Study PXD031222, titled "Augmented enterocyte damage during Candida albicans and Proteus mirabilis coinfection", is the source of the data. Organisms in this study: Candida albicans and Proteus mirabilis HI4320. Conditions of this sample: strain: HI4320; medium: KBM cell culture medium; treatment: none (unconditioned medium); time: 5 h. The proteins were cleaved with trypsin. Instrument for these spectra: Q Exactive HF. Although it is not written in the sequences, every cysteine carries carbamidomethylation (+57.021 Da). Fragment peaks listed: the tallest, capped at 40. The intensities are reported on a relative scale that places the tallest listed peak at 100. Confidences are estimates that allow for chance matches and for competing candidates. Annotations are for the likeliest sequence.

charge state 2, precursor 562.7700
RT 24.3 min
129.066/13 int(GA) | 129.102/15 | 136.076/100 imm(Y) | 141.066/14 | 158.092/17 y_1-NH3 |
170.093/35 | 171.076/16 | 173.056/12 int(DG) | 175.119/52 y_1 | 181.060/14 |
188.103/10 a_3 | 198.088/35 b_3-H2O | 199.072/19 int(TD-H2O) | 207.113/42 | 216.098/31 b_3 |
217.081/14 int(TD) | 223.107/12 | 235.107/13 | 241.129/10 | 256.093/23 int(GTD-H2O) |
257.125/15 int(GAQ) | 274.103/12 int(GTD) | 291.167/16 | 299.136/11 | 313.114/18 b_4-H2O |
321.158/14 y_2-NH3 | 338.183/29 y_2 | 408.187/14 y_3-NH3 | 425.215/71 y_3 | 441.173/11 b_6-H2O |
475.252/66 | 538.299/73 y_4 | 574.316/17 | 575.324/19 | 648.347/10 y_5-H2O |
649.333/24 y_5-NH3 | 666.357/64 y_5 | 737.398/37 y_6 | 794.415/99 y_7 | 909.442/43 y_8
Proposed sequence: GGTDGAQLSYR, very strong
Chemical formula: C46H73N15O18; Precursor error: -0.3 ppm; Cleavages seen: 8 of 10; Protein: Tripeptide aminopeptidase (I3679_009910, A0ABD5LWR0); Residues: 61-71; Species: Proteus mirabilis